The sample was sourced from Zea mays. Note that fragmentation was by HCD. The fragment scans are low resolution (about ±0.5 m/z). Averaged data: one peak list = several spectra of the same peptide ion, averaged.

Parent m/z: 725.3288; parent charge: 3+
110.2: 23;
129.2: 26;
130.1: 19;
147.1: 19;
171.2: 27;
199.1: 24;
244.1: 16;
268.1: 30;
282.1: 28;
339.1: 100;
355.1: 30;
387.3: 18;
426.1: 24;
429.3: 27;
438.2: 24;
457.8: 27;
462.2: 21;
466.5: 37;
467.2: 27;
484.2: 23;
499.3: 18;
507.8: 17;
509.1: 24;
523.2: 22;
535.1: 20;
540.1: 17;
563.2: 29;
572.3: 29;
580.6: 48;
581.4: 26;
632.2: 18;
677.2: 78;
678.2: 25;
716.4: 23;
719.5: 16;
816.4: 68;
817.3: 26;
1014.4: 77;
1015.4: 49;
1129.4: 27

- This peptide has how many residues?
  19 amino acid residues.

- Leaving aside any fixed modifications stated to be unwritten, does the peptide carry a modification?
  Yes, specifically carbamidomethylation on C3.

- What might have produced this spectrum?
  {"HGC(+57.02)AHNPTGIDPTPEQWEK": "firm, 99%"}

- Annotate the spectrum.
  - y1, 147.1
- y3, 462.2
- y6, 816.4
- y8, 1014.4
- y8²⁺, 507.8
- y9, 1129.4
- b3, 355.1
- b4, 426.1
- b5, 563.2
- b5²⁺, 282.1
- b6, 677.2
- b6²⁺, 339.1
- b8²⁺, 438.2
- b9²⁺, 466.5
- b10²⁺, 523.2
- b11²⁺, 580.6
- b9-H2O²⁺, 457.8
- b6 M+1, 678.2
- y6 M+1, 817.3
- y8 M+1, 1015.4

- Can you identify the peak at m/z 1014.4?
  m/z 1014.4 is y8: the last 8 residues (PTPEQWEK), charge 1+.

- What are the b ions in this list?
  b3, b4, b5, b6, b8, b9, b10 and b11.

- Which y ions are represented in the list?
  y1, y3, y6, y8 and y9.